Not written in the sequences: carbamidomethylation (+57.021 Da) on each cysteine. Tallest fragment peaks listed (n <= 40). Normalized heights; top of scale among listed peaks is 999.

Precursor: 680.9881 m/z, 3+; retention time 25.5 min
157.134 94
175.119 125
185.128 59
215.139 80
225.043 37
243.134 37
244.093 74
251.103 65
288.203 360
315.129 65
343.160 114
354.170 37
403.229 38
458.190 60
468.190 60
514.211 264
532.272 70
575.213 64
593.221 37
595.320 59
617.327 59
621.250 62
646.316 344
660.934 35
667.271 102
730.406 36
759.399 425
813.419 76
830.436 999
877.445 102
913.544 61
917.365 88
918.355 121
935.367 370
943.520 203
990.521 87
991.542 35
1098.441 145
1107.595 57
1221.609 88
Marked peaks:
y1 175.119
y2 288.203
y3 403.229
y4 532.272
y5 646.316
y6 759.399
y7 830.436
y8 943.520
y10 1221.609
b2 244.093
b3 315.129
b5 593.221
b8 935.367
b8++ 468.190
b9 1098.441
b5-H2O 575.213
b8-H2O 917.365
b8-NH3 918.355
int. IA-CO 157.134
int. IA 185.128
int. DGK[+42.0106] 343.160
int. DGK[+42.0106]D 458.190
Sequence: QDAYDGK[+42.0106]DYIALNEDLR
Probability: 70%
Alternatives: [+42.0106]-QDAYDGKDYIALNEDLR [25%]
Same sequence; the site is what is uncertain.
Source protein: HLA class I histocompatibility antigen, A alpha chain (HLA-A, P04439)
Position in protein: 139-155

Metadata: Species sampled: Homo sapiens. Protein amino groups acetylated, ubiquitin removed by USP2 catalytic core, freed lysine amines chemically tagged; ubiquitinated peptides isolated by COFRADIC fractionation; LC-MS/MS on Q Exactive. The sample: run type: fraction series; strain: Jurkat; material: cell lysate; extract: ubiquitinated peptides (COFRADIC enrichment); method: Q Exactive. Proteolytic enzyme: trypsin. Precursors were fragmented using HCD.